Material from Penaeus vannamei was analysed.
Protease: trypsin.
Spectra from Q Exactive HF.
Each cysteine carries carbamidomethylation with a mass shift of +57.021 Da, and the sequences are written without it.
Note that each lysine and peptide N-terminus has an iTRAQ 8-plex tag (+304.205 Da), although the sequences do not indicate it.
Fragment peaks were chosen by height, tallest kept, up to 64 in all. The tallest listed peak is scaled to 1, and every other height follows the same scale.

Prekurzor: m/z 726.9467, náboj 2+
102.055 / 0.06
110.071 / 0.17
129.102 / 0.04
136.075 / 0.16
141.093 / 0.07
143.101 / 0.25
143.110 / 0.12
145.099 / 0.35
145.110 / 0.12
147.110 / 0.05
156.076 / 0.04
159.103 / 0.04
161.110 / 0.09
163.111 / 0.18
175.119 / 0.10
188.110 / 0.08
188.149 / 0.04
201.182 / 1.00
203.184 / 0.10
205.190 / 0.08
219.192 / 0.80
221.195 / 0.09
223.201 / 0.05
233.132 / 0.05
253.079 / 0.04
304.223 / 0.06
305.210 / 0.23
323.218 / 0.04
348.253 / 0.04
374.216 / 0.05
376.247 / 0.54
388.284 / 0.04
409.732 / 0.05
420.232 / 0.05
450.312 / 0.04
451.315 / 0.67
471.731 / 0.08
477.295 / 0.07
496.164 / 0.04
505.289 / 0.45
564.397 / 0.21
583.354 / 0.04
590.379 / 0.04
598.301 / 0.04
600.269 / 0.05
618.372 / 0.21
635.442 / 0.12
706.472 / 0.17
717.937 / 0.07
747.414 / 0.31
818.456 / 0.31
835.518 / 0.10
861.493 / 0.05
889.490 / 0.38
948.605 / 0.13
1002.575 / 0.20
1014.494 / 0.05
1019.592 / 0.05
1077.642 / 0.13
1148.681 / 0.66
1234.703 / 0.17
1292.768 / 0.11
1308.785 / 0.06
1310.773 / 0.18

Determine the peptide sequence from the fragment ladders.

The 2+ precursor at m/z 726.9467 corresponds to a neutral mass of 1451.879 Da.

Here is the y series, read from the C-terminus and starting from water plus a proton (19.018):
y1 451.315: +432.297 = K(+304.21)
y2 564.397: +113.082 = L/I
y3 635.442: +71.045 = A
y4 706.472: +71.030 = A
y5 835.518: +129.046 = E
y6 948.605: +113.087 = L/I
y7 1077.642: +129.037 = E
Spacing between the final y ion and MH+: 375.24 = A with the terminal +304.21

b series, N-terminal residue first, counted from a proton (1.007):
b1 376.247: +375.240 = A with the terminal +304.21
b2 505.289: +129.042 = E
b3 618.372: +113.083 = L/I
b4 747.414: +129.042 = E
b5 818.456: +71.042 = A
b6 889.490: +71.034 = A
b7 1002.575: +113.085 = L/I
MH+ - H2O - last b ion: 432.30 = K(+304.21)

Calculated mass 1451.881 Da; matched peptide AELEAALK. The mass differences alone cannot distinguish L from I.

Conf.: high, 99%
Identified fragments:
ion	m/z
immonium E	102.06
tag ion	305.21
a1	348.25
b1	376.25
y1	451.32
a2	477.30
b2	505.29
y2	564.40
a3	590.38
b3	618.37
y3	635.44
y4	706.47
precursor-H2O 2+	717.94
b4	747.41
b5	818.46
y5	835.52
a6	861.49
b6	889.49
y6	948.61
b7	1002.58
y7	1077.64